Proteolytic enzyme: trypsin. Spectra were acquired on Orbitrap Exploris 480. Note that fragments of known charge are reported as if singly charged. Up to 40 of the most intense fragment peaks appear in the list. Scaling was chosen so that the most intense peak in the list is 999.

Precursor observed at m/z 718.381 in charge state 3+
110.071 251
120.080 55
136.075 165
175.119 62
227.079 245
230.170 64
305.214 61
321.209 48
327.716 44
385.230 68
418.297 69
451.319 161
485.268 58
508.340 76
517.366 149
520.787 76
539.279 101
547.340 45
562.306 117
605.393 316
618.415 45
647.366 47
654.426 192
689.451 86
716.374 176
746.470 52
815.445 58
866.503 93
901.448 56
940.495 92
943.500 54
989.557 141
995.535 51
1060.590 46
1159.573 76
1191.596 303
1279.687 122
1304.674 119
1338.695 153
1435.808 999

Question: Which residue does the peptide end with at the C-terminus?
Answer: That is arginine (R).

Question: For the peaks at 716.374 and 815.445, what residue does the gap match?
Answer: The interval measures 99.071 and matches valine (V), residue mass 99.068.

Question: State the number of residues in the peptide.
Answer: It has 16 residues.

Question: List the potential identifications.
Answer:
1. [+304.2071]-IVHPDQSEQVPAMIER: 99%

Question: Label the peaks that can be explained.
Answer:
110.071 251 immonium H
120.080 55 unknown
136.075 165 unknown
175.119 62 y1
227.079 245 unknown
230.170 64 unknown
305.214 61 cleaved tag
321.209 48 unknown
327.716 44 b3(2+)
385.230 68 unknown
418.297 69 b1
451.319 161 unknown
485.268 58 unknown
508.340 76 unknown
517.366 149 b2
520.787 76 unknown
539.279 101 unknown
547.340 45 unknown
562.306 117 unknown
605.393 316 unknown
618.415 45 unknown
647.366 47 unknown
654.426 192 b3
689.451 86 unknown
716.374 176 y6
746.470 52 unknown
815.445 58 y7
866.503 93 b5
901.448 56 unknown
940.495 92 unknown
943.500 54 y8
989.557 141 unknown
995.535 51 unknown
1060.590 46 unknown
1159.573 76 y10
1191.596 303 unknown
1279.687 122 unknown
1304.674 119 unknown
1338.695 153 b9
1435.808 999 unknown

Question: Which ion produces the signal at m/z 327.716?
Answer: The peak at m/z 327.716 comes from b3(2+), that is, the first 3 residues (IVH), charge 2+.

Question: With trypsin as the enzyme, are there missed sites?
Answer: None were missed.

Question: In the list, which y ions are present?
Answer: y1, y6, y7, y8 and y10.